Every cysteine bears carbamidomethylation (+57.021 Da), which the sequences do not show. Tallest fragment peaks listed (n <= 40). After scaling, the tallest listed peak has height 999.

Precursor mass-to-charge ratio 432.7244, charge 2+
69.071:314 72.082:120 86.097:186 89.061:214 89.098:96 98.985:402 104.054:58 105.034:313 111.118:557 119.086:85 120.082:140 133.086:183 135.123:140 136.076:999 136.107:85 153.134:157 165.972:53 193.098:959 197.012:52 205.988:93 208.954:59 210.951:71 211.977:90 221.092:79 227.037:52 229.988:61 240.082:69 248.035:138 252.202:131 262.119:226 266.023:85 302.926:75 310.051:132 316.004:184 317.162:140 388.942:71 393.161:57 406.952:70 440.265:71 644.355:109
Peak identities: {"y1": 153.134, "y2": 252.202, "y4": 440.265, "y6": 644.355, "b2": 221.092, "y1-H2O": 135.123, "y1-NH3": 136.107, "a2": 193.098, "int. GFG": 262.119, "int. GFGM": 393.161, "imm(V)": 72.082, "imm(M)": 104.054, "imm(F)": 120.082, "imm(Y)": 136.076}
Candidate sequences:
#1 GYGFGMVK[Label:13C(6)]	0.65

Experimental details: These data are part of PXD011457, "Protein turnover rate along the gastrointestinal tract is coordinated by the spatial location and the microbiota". The sample is from Mus musculus. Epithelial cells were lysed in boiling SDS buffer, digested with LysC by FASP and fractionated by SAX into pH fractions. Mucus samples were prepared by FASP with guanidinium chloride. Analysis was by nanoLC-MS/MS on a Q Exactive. The technique used to fragment the peptides was HCD.